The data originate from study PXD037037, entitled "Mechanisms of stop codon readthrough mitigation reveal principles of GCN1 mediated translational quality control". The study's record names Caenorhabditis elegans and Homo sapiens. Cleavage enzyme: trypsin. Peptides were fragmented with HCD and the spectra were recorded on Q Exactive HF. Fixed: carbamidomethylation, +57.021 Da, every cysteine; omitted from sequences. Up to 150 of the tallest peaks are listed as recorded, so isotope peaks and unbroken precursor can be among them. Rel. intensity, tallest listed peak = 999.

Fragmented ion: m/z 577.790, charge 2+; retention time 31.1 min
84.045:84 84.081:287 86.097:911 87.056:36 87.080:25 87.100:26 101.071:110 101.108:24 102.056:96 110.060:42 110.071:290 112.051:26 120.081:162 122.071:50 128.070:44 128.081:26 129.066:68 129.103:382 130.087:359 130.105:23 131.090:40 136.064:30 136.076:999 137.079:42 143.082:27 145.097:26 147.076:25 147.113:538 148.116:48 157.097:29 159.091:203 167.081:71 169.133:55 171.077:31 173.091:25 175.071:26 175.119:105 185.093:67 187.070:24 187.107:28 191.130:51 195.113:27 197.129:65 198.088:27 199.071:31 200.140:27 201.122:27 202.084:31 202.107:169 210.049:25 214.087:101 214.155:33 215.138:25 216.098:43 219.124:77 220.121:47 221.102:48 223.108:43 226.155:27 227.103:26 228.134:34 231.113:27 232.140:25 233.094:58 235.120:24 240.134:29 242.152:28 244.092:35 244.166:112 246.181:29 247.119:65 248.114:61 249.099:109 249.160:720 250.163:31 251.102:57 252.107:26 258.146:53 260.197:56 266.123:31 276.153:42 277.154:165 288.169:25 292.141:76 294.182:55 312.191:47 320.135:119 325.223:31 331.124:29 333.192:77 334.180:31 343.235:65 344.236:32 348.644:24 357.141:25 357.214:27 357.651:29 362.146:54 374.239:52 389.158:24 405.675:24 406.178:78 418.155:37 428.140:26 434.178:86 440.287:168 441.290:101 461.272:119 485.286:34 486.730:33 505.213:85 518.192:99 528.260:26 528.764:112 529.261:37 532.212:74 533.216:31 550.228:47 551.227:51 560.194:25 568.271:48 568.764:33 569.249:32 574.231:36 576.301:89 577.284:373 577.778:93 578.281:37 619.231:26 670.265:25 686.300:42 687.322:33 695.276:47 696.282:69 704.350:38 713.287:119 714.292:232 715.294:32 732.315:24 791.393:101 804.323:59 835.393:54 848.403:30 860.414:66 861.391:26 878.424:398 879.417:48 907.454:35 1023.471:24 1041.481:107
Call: IYSSQDSNLK (99%)
Elemental formula: C49H79N13O19
Theoretical neutral mass: 1153.5615 Da
Matched intensity: 50%
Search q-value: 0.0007
Protein's organism: Caenorhabditis elegans
Matched peaks: 147.113 (y1) | 260.197 (y2) | 374.239 (y3) | 461.272 (y4) | 704.350 (y6) | 791.393 (y7) | 878.424 (y8) | 1041.481 (y9) | 277.154 (b2) | 129.103 (y1-18) | 130.087 (y1-17) | 357.214 (y3-17) | 687.322 (y6-17) | 860.414 (y8-18) | 861.391 (y8-17) | 1023.471 (y9-18) | 249.160 (a2) | 147.076 (SS-28 internal) | 175.071 (SS internal) | 198.088 (SQ-18 internal) | 200.140 (NL-28 internal) | 202.084 (SN internal) | 216.098 (SQ internal) | 223.108 (YS-28 internal) | 228.134 (NL internal) | 233.094 (YS-18 internal) | 244.092 (QD internal) | 251.102 (YS internal) | 331.124 (SQD internal) | 418.155 (SSQD internal) | 84.045 (imm. Q-17) | 84.081 (imm. K-17) | 86.097 (imm. L/I) | 87.056 (imm. N) | 101.071 (imm. Q) | 101.108 (imm. K) | 136.076 (imm. Y) | 87.100 (imm. L/I isotope) | 130.105 (y1-18 isotope) | 131.090 (y1-17 isotope) | 137.079 (imm. Y isotope) | 148.116 (y1 isotope) | 250.163 (a2 isotope)